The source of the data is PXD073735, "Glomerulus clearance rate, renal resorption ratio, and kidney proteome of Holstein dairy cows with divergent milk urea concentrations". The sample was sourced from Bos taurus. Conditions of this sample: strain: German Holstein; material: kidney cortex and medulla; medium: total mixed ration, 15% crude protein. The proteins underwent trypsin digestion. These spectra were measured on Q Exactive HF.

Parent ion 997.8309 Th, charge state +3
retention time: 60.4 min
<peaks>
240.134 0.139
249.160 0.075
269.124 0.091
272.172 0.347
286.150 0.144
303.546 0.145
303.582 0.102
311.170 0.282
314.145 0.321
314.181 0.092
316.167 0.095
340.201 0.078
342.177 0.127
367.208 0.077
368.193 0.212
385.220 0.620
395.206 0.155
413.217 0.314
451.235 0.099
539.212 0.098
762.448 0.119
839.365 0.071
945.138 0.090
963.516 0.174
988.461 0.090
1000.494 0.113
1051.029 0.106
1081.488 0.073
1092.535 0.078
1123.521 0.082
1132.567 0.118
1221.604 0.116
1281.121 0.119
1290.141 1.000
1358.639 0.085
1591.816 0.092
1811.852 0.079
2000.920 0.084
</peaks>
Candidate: AGGAGVPAFYTSTGYGTLVQ[+0.9840]EGGSPIKYNK [0.85]
Mods: deamidation on Q20 | Explained intensity: 57% | Bonds covered: 9 of 29 | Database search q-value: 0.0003 | Source protein: Succinyl-CoA:3-ketoacid-coenzyme A transferase (OXCT1, A0A3Q1LIX4) | Organism: Bos taurus | Measured neutral mass: 2990.471 Da | Order not fixed by the main ion series: A1-G5, P7-F9, S12-Y15, G16-V19, Q20-E21, G22-S24, P25-K30
Fragment ions:
- 1290.141: y24^2
- 385.220: a6
- 314.145: b5
- 413.217: b6
- 963.516: y9
- 395.206: b6-H2O
- 286.150: a5
- 762.448: y6
- 1281.121: y24-H2O^2
- 1132.567: y21^2
- 1221.604: y11
- 1000.494: y19^2
- 1051.029: y20^2
- 316.167: PAF internal
- 1591.816: y15